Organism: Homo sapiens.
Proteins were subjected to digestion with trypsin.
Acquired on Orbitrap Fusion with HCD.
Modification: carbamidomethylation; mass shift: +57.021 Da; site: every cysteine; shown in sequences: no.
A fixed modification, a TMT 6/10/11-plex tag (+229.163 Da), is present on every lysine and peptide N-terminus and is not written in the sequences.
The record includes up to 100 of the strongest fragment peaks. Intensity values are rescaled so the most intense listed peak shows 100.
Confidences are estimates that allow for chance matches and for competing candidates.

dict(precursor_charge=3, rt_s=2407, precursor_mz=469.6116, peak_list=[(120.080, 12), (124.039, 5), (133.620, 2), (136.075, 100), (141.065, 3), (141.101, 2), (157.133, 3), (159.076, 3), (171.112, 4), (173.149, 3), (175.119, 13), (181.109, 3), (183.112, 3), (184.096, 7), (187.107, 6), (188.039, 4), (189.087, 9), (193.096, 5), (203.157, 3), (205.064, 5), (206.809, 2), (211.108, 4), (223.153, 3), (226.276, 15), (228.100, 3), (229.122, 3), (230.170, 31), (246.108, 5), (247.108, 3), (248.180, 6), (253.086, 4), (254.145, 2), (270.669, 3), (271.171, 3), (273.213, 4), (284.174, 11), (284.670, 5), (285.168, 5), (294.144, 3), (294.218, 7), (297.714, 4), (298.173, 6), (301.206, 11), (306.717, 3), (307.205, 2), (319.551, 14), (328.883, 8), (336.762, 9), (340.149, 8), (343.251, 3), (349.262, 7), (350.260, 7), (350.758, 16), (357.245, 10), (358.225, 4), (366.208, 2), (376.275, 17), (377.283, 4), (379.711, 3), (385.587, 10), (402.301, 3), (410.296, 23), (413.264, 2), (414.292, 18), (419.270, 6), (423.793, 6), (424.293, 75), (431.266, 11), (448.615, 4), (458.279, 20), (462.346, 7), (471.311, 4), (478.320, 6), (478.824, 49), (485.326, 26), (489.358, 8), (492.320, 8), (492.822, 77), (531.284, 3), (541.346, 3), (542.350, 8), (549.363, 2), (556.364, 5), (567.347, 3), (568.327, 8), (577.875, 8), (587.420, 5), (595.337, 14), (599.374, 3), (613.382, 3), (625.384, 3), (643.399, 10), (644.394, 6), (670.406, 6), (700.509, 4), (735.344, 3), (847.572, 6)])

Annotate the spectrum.
492.822 b4^2
424.293 b3^2
230.170 tag ion
350.758 b2^2
120.080 imm(F)
189.087 y2-CH4SO
577.875 b6^2
294.218 b1^2
847.572 b3
246.108 y3-CH4SO
587.420 b1
700.509 b2
253.086 y2
549.363 b5^2

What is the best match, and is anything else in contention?
KLFHLGM[+15.9949]S (probable)

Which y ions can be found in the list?
y2.